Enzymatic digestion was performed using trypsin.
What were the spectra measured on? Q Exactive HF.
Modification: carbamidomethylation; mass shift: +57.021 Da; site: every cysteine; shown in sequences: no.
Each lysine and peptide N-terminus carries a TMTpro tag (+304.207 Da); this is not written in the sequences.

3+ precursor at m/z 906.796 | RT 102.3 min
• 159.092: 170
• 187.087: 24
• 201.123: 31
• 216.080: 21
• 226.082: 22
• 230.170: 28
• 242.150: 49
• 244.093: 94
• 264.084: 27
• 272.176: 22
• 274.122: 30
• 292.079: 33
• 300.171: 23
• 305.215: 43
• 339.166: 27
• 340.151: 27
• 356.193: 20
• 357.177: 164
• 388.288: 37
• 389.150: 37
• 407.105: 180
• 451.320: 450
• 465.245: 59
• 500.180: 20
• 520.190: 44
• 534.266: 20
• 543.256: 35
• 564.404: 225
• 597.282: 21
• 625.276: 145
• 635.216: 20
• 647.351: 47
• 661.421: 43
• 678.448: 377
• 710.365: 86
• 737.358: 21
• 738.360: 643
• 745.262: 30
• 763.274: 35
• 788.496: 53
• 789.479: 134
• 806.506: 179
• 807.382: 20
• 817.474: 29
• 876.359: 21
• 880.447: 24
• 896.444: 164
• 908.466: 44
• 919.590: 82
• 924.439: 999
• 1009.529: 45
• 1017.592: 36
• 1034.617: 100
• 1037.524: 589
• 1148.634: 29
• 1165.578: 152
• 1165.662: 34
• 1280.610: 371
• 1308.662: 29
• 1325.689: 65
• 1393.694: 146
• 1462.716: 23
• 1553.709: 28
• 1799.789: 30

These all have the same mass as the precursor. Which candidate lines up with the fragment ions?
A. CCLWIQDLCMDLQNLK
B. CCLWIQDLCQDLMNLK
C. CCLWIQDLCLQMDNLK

Candidate A. b and y ions that find a matching peak: 17 for A, 14 for B and 14 for C.

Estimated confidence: very strong, 99%
Assignments: 159.092 -> immonium W, 242.150 -> int IQ, 244.093 -> int QD, 264.084 -> int CM-28, 272.176 -> int LW-28, 274.122 -> int CL, 292.079 -> int CM, 300.171 -> int LW, 305.215 -> whole tag, 356.193 -> int LQN, 357.177 -> int IQD, 389.150 -> int DLC, 407.105 -> int CMD, 451.320 -> y1, 465.245 -> b1, 520.190 -> int DLCM, 543.256 -> int WIQD, 564.404 -> y2, 597.282 -> a2, 625.276 -> b2, 661.421 -> y3-17, 678.448 -> y3, 710.365 -> a3, 738.360 -> b3, 788.496 -> y4-18, 789.479 -> y4-17, 806.506 -> y4, 896.444 -> a4, 919.590 -> y5, 924.439 -> b4, 1009.529 -> a5, 1017.592 -> y6-17, 1034.617 -> y6, 1037.524 -> b5, 1148.634 -> y7-17, 1165.578 -> b6, 1165.662 -> y7, 1280.610 -> b7, 1308.662 -> y8-17, 1325.689 -> y8, 1393.694 -> b8, 1799.789 -> b11